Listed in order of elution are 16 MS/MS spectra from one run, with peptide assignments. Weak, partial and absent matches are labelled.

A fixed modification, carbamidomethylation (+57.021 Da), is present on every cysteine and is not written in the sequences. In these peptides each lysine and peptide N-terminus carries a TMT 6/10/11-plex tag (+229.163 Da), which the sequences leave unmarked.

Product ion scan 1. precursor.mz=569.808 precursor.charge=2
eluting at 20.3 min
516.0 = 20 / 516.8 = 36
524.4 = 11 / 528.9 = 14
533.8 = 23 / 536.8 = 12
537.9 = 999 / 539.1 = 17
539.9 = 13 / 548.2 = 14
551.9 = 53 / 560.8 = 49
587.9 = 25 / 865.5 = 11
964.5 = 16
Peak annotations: 865.5 [b6] | 964.5 [b7 +V] | 560.8 [precursor-H2O 2+]
Possible peptides:
1. TQM[Oxidation]TSAVR (0.90)
Organism: Homo sapiens

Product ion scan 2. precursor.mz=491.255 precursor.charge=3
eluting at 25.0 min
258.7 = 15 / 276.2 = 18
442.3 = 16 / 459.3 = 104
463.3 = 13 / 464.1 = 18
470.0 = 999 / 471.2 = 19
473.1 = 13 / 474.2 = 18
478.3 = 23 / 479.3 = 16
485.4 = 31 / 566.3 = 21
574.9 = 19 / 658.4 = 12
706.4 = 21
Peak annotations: 470.0 [b6-H2O 2+] | 485.4 [precursor-H2O 3+]
Possible peptides:
1. SLM[Oxidation]YSEANRR (0.60)

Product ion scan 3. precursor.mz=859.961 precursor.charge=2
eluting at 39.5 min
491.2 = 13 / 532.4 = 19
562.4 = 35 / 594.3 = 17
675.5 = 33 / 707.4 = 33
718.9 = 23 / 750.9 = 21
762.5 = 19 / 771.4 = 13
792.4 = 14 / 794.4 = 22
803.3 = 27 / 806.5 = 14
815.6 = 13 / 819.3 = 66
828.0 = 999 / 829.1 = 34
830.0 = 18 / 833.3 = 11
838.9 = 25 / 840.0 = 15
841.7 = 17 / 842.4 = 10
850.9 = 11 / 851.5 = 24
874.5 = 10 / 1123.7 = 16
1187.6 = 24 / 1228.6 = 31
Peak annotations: 1228.6 [y9] | 1187.6 [b6] | 707.4 [b8 2+ +PE] | 750.9 [b9 2+ +S] | 794.4 [b10 2+ +S]
Possible peptides:
1. NM[Oxidation]PNKQPESSL (0.90)
Organism: Homo sapiens

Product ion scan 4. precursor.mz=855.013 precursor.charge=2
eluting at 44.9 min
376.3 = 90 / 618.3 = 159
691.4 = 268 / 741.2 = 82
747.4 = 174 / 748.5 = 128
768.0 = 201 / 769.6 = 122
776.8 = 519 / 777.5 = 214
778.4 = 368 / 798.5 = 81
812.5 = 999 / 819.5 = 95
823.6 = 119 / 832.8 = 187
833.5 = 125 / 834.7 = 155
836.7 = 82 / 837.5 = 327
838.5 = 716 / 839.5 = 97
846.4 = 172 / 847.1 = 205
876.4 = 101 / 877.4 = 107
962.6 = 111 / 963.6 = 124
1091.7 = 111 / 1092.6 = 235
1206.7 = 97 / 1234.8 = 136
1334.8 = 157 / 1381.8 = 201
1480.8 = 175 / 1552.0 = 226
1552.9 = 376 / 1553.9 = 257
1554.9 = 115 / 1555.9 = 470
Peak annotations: 376.3 [y1 +K] | 618.3 [y3 +NQ] | 747.4 [y4 +E] | 876.4 [y5 +E] | 962.6 [b4] | 1091.7 [b5 +E]
Possible peptides:
1. VFKEENQK (0.90)
Organism: Homo sapiens

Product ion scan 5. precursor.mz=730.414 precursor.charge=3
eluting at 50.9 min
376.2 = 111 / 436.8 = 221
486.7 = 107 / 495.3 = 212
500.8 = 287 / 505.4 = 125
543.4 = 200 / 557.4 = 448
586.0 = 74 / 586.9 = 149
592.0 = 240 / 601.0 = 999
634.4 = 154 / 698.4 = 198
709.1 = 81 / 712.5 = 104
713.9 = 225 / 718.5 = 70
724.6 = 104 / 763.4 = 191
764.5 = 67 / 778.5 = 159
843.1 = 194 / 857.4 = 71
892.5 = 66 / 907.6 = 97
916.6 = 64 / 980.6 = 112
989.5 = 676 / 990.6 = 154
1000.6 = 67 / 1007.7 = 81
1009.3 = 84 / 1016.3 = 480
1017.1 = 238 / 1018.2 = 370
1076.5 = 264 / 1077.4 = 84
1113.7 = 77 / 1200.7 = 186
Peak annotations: 376.2 [y1 +K] | 505.4 [y2 +E] | 634.4 [y3 +E] | 763.4 [y4 +E] | 892.5 [y5 +E] | 989.5 [y6 +P] | 495.3 [y6 2+] | 1076.5 [y7 +S] | 436.8 [b4 2+] | 1000.6 [b5 +Q] | 500.8 [b5 2+] | 1113.7 [b6 +L] | 557.4 [b6 2+] | 1200.7 [b7 +S] | 601.0 [b7 2+] | 713.9 [b9 2+ +PE] | 778.5 [b10 2+ +E] | 843.1 [b11 2+ +E] | 907.6 [b12 2+ +E] | 592.0 [b7-H2O 2+] | 724.6 [precursor-H2O 3+] | 990.6 [y6 13C] | 1077.4 [y7 13C]
Possible peptides:
1. GKVEQLSPEEEEK (0.99)
Organism: Homo sapiens

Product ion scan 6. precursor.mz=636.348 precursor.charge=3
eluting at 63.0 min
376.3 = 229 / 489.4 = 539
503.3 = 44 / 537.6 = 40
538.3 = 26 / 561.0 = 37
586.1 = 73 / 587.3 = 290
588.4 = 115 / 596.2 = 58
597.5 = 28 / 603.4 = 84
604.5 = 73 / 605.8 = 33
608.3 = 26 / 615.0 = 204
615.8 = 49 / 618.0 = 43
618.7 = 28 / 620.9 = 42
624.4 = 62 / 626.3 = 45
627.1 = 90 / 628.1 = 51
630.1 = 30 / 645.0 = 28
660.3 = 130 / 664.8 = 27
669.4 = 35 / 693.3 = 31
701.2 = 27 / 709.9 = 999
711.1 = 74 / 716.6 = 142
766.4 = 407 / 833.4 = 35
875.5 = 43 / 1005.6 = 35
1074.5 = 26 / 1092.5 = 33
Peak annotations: 376.3 [y1 +K] | 489.4 [y2 +I] | 716.6 [y4 +QV] | 833.4 [b5] | 1005.6 [b7 +DG] | 503.3 [b7 2+] | 1092.5 [b8 +S] | 660.3 [b10 2+ +VQ] | 709.9 [b11 2+ +V] | 766.4 [b12 2+ +I] | 587.3 [b9-H2O 2+]
Possible peptides:
1. ETNMQDGSVQVIK (0.99)
Organism: Homo sapiens

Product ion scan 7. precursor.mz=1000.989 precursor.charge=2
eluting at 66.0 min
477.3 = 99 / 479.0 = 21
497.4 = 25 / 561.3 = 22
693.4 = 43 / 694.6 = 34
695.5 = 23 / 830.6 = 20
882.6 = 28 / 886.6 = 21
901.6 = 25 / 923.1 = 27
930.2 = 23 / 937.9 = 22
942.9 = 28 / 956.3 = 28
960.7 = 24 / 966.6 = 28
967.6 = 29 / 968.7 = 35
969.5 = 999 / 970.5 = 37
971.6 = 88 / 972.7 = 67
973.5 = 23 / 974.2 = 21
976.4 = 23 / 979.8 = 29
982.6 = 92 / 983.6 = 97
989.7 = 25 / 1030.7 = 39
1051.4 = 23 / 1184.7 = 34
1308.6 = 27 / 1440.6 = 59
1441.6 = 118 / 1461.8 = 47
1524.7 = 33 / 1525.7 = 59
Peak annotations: 477.3 [y2 +TK] | 693.4 [y4 +TD] | 971.6 [y6 +YD] | 1440.6 [y10] | 561.3 [b3 +AM[Oxidation]L] | 1308.6 [b9] | 1524.7 [b11 +TD] | 972.7 [y6 13C]
Possible peptides:
1. AM[Oxidation]LPCPDYDTDTK (0.90)
Organism: Homo sapiens

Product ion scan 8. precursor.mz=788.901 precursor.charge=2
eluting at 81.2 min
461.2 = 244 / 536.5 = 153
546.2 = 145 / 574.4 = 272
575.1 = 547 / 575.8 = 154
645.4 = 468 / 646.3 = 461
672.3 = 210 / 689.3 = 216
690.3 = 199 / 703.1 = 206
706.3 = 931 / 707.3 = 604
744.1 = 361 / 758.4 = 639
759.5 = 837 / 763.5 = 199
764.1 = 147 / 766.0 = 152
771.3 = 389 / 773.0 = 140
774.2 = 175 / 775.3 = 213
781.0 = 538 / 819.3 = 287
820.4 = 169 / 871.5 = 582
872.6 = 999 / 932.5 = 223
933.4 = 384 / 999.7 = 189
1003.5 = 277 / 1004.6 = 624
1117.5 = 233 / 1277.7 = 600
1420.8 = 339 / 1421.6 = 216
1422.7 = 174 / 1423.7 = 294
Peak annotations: 706.3 [y5] | 819.3 [y6 +L] | 932.5 [y7 +L] | 1003.5 [y8 +A] | 461.2 [b2 +AC] | 574.4 [b3 +L] | 645.4 [b4 +A] | 758.4 [b5 +L] | 871.5 [b6 +L] | 689.3 [y5-NH3] | 546.2 [a3] | 820.4 [y6 13C]
Possible peptides:
1. ACLALLPCCNR (0.99)
Organism: Homo sapiens

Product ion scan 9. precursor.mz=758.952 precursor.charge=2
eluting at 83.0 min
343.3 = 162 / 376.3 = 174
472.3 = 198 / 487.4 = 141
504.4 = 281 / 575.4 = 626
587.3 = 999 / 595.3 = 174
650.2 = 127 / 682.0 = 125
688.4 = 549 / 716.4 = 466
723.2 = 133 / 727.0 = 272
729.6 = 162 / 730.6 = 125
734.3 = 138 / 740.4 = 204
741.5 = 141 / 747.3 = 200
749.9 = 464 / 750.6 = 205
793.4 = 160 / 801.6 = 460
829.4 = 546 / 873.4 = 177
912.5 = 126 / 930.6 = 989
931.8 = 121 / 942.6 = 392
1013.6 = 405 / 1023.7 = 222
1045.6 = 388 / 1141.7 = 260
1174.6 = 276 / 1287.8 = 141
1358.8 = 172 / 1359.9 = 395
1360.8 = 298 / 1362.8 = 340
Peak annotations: 376.3 [y1 +K] | 504.4 [y2 +Q] | 575.4 [y3 +A] | 688.4 [y4 +I] | 801.6 [y5 +L] | 930.6 [y6 +E] | 1045.6 [y7 +D] | 1174.6 [y8 +E] | 343.3 [b1 +L] | 472.3 [b2 +E] | 587.3 [b3 +D] | 716.4 [b4 +E] | 829.4 [b5 +L] | 942.6 [b6 +I] | 1013.6 [b7 +A] | 1141.7 [b8 +Q] | 912.5 [y6-H2O] | 749.9 [precursor-H2O 2+] | 931.8 [y6 13C]
Possible peptides:
1. LEDELIAQK (0.99)
Organism: Homo sapiens

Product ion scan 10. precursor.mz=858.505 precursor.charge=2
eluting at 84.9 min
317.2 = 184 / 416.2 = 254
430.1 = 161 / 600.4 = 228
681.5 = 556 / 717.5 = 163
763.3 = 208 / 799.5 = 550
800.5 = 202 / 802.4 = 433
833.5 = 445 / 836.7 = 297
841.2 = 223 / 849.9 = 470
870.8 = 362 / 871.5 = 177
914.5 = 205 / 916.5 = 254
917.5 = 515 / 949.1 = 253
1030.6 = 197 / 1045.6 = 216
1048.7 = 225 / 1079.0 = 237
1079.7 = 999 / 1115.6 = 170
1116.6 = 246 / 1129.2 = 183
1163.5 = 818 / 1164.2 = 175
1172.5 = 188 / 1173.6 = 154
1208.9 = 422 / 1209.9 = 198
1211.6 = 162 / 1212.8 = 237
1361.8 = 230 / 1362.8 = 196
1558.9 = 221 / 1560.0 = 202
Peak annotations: 717.5 [y4] | 916.5 [y6 +AQ] | 1045.6 [y7 +E] | 317.2 [b1 +S] | 430.1 [b2 +L] | 871.5 [b6] | 849.9 [precursor-H2O 2+]
Possible peptides:
1. SLLQEAQNNLK (0.90)
Organism: Homo sapiens

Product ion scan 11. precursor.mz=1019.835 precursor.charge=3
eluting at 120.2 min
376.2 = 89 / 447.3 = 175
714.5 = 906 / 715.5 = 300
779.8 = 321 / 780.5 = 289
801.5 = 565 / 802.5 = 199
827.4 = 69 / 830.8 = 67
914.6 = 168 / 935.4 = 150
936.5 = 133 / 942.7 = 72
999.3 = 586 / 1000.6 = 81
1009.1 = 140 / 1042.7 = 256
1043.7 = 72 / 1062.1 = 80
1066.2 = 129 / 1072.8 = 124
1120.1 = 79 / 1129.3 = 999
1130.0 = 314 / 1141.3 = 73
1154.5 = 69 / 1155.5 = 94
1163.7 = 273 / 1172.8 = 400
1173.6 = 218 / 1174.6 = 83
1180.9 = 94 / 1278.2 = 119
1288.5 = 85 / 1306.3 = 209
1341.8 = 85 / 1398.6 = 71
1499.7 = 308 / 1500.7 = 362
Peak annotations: 376.2 [y1 +K] | 447.3 [y2 +A] | 714.5 [y5 +PAV] | 801.5 [y6 +S] | 914.6 [y7 +L] | 1042.7 [y8 +Q] | 779.8 [y12 2+] | 830.8 [y13 2+ +T] | 1062.1 [y17 2+] | 935.4 [b6] | 1398.6 [b10] | 1499.7 [b11 +T] | 1072.8 [b16 2+] | 1129.3 [b17 2+ +L] | 1172.8 [b18 2+ +S] | 1306.3 [b21 2+ +PAV] | 1341.8 [b22 2+ +A] | 999.3 [b15-H2O 2+] | 1120.1 [b17-H2O 2+] | 1163.7 [b18-H2O 2+] | 1154.5 [a8] | 715.5 [y5 13C] | 802.5 [y6 13C] | 1043.7 [y8 13C]
Possible peptides:
1. GFWSDICSTDTPCQMQLSPAVAK (0.90)
Organism: Homo sapiens

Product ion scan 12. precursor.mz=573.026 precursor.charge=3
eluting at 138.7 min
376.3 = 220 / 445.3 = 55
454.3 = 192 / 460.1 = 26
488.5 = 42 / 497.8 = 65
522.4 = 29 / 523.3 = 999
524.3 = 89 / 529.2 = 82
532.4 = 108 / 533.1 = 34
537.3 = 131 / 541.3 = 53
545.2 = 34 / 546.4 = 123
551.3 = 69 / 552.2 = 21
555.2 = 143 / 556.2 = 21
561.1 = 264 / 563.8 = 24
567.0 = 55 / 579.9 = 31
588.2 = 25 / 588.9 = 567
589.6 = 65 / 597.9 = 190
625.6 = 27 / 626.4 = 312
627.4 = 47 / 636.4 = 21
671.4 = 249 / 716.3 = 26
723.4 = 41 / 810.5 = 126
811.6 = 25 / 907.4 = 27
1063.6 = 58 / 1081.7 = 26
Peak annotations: 376.3 [y1 +K] | 523.3 [y2 +F] | 636.4 [y3 +L] | 546.4 [y8 2+] | 626.4 [b4] | 1081.7 [b9] | 541.3 [b9 2+] | 597.9 [b10 2+ +L] | 671.4 [b11 2+ +F] | 537.3 [y8-H2O 2+] | 1063.6 [b9-H2O] | 532.4 [b9-H2O 2+] | 588.9 [b10-H2O 2+] | 454.3 [y6 2+ or b7 2+] | 810.5 [y5 or b6] | 524.3 [y2 13C] | 627.4 [b4 13C]
Possible peptides:
1. IIGIPSPSSLFK (0.99)
Organism: Homo sapiens

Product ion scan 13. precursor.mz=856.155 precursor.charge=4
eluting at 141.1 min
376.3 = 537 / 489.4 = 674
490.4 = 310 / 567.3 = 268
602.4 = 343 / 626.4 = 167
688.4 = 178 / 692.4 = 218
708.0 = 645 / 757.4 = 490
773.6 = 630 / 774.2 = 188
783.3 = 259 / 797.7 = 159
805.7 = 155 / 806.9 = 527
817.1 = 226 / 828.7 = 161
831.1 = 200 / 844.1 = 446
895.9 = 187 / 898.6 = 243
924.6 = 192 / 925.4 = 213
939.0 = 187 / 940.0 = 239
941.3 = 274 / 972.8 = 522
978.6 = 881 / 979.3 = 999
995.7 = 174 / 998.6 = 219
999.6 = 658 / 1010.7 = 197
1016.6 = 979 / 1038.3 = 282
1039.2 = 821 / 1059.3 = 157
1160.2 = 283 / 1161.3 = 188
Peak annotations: 376.3 [y1 +K] | 489.4 [y2 +L] | 602.4 [y3 +L] | 831.1 [y12 2+] | 895.9 [y13 2+ +E] | 939.0 [y14 2+ +S] | 995.7 [y15 2+ +L] | 817.1 [b12 2+] | 1038.3 [b16 2+] | 1160.2 [b18 2+ +NE]
Possible peptides:
1. DGCECEMGTYLSESQVNEIEMQLLK (0.90)
Organism: Homo sapiens

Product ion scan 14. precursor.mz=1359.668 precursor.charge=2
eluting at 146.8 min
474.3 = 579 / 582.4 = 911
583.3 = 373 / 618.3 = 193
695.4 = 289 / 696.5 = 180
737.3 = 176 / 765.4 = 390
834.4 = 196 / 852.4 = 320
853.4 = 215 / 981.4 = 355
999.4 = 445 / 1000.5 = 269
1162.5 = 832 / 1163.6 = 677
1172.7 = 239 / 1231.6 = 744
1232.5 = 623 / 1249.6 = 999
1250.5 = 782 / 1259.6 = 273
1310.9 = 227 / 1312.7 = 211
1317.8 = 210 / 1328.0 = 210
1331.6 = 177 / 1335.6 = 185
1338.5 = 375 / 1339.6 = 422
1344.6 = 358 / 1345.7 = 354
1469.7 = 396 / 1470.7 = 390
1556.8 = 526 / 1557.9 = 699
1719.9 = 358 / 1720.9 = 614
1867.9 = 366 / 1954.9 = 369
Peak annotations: 582.4 [y4] | 695.4 [y5 +I] | 1172.7 [y10] | 1259.6 [y11 +S] | 1469.7 [y13 +LP] | 1556.8 [y14 +S] | 1719.9 [y15 +Y] | 474.3 [b2 +ED] | 618.3 [b4 +GS] | 765.4 [b5 +F] | 852.4 [b6 +S] | 999.4 [b7 +F] | 1162.5 [b8 +Y] | 1249.6 [b9 +S] | 834.4 [b6-H2O] | 981.4 [b7-H2O] | 1231.6 [b9-H2O] | 1344.6 [b10-H2O] | 737.3 [a5] | 583.3 [y4 13C] | 853.4 [b6 13C] | 1000.5 [b7 13C] | 1163.6 [b8 13C] | 1232.5 [b9-H2O 13C] | 1250.5 [b9 13C] | 1345.7 [b10-H2O 13C] | 1470.7 [y13 13C]
Possible peptides:
1. EDGSFSFYSLPSGGYTVIPFYR (0.99)

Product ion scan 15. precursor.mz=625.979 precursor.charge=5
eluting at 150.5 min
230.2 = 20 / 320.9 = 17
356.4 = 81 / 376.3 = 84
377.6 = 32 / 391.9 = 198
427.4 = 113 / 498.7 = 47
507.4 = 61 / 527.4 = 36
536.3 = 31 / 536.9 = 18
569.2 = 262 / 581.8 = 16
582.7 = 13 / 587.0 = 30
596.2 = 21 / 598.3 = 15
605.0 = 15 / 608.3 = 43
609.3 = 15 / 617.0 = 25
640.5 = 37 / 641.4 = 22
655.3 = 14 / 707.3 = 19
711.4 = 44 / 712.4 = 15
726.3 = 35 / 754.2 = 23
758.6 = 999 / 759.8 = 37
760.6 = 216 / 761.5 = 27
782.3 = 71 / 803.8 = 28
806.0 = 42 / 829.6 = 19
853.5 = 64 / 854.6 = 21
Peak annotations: 726.3 [y6] | 760.6 [y13 2+] | 758.6 [y18 3+] | 527.4 [b3 +AII] | 640.5 [b4 +L] | 711.4 [b5 +A] | 356.4 [b5 2+] | 391.9 [b6 2+ +A] | 853.5 [b7 +A] | 427.4 [b7 2+] | 569.2 [b10 2+ +PGE] | 712.4 [b5 13C] | 854.6 [b7 13C]
Possible peptides:
1. AIILAAAPGEKLPLFPEPLHVFAPR (0.90)
Organism: Homo sapiens

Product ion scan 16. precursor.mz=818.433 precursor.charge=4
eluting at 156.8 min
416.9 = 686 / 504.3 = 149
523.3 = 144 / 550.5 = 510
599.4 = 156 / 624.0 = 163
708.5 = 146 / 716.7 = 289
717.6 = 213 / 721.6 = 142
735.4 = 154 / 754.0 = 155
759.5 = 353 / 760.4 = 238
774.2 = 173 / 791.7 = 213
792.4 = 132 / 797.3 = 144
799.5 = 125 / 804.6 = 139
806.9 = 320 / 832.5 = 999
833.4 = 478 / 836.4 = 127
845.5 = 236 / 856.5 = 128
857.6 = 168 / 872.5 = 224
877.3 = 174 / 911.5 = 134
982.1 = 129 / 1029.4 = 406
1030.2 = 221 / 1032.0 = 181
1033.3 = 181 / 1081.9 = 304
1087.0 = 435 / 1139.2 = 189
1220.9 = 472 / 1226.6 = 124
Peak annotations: 523.3 [y2 +FK] | 735.4 [y4 +PD] | 832.5 [y5 +P] | 416.9 [y5 2+] | 1029.4 [y16 2+] | 1087.0 [y17 2+ +D] | 759.5 [b5] | 872.5 [b6 +L] | 550.5 [b8 2+ +NL] | 877.3 [b14 2+] | 1032.0 [b16 2+ +FY] | 1081.9 [b17 2+ +V] | 833.4 [y5 13C]
Possible peptides:
1. NSNTLLNLDPENVVFYVGGYPPDFK (0.90)
Organism: Homo sapiens

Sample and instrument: The sample derives from Homo sapiens. Experimental condition: fraction: 17. Proteolytic enzyme: trypsin. MS2 spectra: CID, acquired on Orbitrap Fusion Lumos. Fragments were measured at unit resolution, so match them within 0.5 m/z.